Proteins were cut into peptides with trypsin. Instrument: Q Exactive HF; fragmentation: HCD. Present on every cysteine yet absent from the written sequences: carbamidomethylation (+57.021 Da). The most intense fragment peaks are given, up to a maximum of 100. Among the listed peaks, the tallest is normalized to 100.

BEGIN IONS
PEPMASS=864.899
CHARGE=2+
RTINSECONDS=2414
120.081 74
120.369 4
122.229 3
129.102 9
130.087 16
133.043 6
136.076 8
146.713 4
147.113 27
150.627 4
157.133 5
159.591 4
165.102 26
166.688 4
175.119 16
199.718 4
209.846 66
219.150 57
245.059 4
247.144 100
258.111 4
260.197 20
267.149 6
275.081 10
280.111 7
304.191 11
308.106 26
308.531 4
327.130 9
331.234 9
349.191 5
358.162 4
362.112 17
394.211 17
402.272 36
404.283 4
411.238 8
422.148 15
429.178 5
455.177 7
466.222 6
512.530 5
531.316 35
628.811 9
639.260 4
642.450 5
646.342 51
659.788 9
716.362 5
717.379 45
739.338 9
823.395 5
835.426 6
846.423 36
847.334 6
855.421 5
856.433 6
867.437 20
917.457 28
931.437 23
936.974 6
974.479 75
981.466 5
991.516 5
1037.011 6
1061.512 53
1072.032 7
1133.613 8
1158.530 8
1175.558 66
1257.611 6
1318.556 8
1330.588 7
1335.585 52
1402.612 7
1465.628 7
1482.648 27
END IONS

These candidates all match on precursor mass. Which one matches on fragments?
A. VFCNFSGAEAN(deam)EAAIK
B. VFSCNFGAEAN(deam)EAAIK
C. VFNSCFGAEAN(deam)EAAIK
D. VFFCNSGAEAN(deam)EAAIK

D, sequence VFFCNSGAEAN(deam)EAAIK. Matching the b and y ions to the spectrum gives 13 for A, 12 for B, 12 for C and 16 for D.

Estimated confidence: 99%
Annotated peaks: immonium F at 120.08, y(1)-H2O at 129.10, y(1)-NH3 at 130.09, immonium C(cam) at 133.04, y(1) at 147.11, a(2) at 219.15, b(2) at 247.14, GAE internal at 258.11, y(2) at 260.20, CN internal at 275.08, FC-CO internal at 280.11, FC internal at 308.11, y(3) at 331.23, CNS internal at 362.11, b(3) at 394.21, y(4) at 402.27, FCN internal at 422.15, FFC internal at 455.18, y(5) at 531.32, y(6) at 646.34, y(13)-NH3 2+ at 659.79, y(7) at 717.38, y(8) at 846.42, y(9) at 917.46, y(10) at 974.48, y(11) at 1061.51, y(12)-NH3 at 1158.53, y(12) at 1175.56, y(13)-NH3 at 1318.56, y(13) at 1335.59, y(14)-NH3 at 1465.63, y(14) at 1482.65